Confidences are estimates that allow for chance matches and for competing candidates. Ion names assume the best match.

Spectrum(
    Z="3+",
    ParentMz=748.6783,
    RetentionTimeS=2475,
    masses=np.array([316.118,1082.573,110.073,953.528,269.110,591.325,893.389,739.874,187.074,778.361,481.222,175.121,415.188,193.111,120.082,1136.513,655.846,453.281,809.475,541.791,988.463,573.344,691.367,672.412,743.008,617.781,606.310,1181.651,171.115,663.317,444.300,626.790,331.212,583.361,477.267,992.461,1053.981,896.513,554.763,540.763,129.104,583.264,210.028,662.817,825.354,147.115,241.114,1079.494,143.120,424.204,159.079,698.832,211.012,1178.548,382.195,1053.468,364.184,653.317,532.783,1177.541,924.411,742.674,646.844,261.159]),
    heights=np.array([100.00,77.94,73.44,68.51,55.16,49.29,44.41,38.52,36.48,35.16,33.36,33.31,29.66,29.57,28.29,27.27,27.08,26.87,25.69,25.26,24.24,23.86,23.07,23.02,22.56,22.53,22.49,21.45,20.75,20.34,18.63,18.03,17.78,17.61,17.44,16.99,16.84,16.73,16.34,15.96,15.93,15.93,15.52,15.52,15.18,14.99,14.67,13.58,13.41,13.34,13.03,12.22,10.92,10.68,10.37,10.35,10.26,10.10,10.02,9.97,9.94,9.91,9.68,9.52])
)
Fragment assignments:
y1	175.12
y6	606.31
y8	778.36
y9	893.39
y10	992.46
y11	1079.49
y12	1136.51
y20^2	988.46
y21^2	1053.98
b2	269.11
b3	382.20
b6	653.32
b8^2	424.20
b9^2	481.22
b10^2	554.76
b12^2	626.79
b3-H2O	364.18
b12-H2O^2	617.78
a2	241.11
p-H2O^3	742.67
p-NH3^3	743.01
imm H	110.07
imm F	120.08
Sequence: HMLVDGHGNFGSVDGDSAAAMR (prob. 99%)
Chemical formula: C92H142N30O32S2 | Error: +12.6 ppm | Intensity explained: 37% | Backbone bonds with an ion: 13 of 21 | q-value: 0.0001 | Observed mass: 2243.013 Da

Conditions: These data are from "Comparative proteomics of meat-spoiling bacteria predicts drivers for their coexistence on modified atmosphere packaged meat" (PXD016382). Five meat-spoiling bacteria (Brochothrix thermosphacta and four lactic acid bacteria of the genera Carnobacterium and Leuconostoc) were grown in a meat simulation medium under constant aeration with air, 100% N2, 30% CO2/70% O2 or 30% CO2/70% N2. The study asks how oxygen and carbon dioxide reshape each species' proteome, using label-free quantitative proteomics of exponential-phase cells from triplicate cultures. The sample: material: bacterial cells; medium: meat simulation medium; time: exponential growth phase. Digestion protease: trypsin. Instrument and fragmentation method: Q Exactive HF-X, HCD.